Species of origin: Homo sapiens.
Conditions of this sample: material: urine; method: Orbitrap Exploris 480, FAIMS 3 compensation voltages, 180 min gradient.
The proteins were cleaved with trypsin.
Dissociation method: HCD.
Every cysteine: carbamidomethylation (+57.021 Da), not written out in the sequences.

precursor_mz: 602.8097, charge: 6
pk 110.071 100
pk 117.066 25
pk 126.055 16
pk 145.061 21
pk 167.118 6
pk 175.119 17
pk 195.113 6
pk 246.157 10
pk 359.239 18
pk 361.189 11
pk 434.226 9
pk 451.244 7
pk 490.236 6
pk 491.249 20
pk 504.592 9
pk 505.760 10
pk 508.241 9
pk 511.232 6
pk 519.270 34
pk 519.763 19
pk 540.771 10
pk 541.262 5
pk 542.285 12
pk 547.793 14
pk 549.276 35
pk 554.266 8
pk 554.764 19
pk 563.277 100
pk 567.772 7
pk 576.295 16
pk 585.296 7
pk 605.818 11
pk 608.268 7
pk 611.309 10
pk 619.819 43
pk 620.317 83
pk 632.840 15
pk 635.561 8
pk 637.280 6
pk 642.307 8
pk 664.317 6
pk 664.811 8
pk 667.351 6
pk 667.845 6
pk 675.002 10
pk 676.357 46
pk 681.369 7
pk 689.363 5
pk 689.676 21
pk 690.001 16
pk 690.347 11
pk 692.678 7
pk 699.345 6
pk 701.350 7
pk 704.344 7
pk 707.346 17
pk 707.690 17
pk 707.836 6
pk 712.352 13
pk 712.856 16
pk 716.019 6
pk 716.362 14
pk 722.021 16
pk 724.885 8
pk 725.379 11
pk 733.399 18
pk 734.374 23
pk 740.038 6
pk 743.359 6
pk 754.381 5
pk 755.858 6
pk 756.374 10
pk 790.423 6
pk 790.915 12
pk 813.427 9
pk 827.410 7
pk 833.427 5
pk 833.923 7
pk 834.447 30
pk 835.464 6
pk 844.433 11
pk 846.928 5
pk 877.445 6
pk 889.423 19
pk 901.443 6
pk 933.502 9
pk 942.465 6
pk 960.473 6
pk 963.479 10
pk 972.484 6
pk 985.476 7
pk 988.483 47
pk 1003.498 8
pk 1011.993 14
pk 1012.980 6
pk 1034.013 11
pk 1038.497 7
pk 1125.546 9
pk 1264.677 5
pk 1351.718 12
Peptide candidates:
- SGNTFRPEVHLLPPPSEELALNELVTLTCLAR + a calcium ion in place of two protons (+37.947 Da) (site open)	probable
Neutral mass: 3610.815 Da
Peaks accounted for: [(110.071, "immonium H"), (117.066, "a(2)"), (145.061, "b(2)"), (167.118, "internal PP-CO"), (175.119, "y(1)"), (195.113, "internal PP"), (246.157, "y(2)"), (359.239, "y(3)"), (451.244, "b(12)(3+)"), (508.241, "internal PPPSE"), (519.270, "y(4)"), (554.266, "b(10)-H2O(2+)"), (554.764, "b(10)-NH3(2+)"), (563.277, "b(10)(2+)"), (611.309, "b(11)-NH3(2+)"), (619.819, "b(11)(2+)"), (620.317, "y(5)"), (637.280, "internal PPPSEE"), (664.317, "y(11)(2+)"), (667.351, "b(12)-H2O(2+)"), (667.845, "b(12)-NH3(2+)"), (676.357, "b(12)(2+)"), (712.352, "y(12)-NH3(2+)"), (712.856, "y(12)-NH3(2+)+i"), (716.362, "y(6)-NH3"), (724.885, "b(13)(2+)"), (733.399, "y(6)"), (743.359, "b(7)-NH3"), (756.374, "y(13)(2+)"), (813.427, "b(15)-NH3(2+)"), (834.447, "y(7)"), (877.445, "y(15)(2+)"), (889.423, "b(8)"), (933.502, "y(8)"), (960.473, "b(26)(3+)"), (985.476, "y(17)(2+)"), (988.483, "b(9)"), (1034.013, "y(18)(2+)"), (1125.546, "b(10)"), (1351.718, "b(12)")]